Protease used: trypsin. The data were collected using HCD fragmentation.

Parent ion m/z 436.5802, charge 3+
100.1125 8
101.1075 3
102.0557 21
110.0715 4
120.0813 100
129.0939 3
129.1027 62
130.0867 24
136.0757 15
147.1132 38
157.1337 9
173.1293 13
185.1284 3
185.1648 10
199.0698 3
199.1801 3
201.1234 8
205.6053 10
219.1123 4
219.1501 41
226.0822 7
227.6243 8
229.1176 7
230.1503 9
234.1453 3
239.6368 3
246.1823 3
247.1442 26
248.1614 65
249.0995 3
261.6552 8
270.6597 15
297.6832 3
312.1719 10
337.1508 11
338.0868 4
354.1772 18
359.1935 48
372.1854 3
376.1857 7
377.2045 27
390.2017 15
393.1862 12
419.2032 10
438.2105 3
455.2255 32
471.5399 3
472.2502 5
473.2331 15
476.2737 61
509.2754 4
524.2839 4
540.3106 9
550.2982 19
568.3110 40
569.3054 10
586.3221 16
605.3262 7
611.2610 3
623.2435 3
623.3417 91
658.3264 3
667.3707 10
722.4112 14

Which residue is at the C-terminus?
Lysine (K).

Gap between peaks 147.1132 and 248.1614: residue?
They sit 101.0482 apart, and that matches threonine (T) (residue mass 101.0477).

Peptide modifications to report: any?
No, nothing to report.

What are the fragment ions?
immonium K at 101.1075; a1 at 102.0557; immonium F at 120.0813; y1-H2O at 129.1027; y1-NH3 at 130.0867; y1 at 147.1132; VE-CO internal at 201.1234; VF-CO internal at 219.1501; b2-H2O at 226.0822; VE internal at 229.1176; y2-H2O at 230.1503; VF internal at 247.1442; y2 at 248.1614; y5^2+ at 312.1719; b3-H2O at 354.1772; y3-H2O at 359.1935; b3 at 372.1854; FVE internal at 376.1857; y3 at 377.2045; b4-H2O at 455.2255; b4 at 473.2331; y4 at 476.2737; b5-H2O at 568.3110; b5 at 586.3221; y5-H2O at 605.3262; y5 at 623.3417; y6 at 722.4112

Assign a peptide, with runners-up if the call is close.
ENKTIVFVETK, high, 99%

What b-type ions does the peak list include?
b3, b4 and b5.

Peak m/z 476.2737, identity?
That's y4 at m/z 476.2737, in other words the last 4 residues (VETK), charge 1+.

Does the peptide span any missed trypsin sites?
1, located after K3.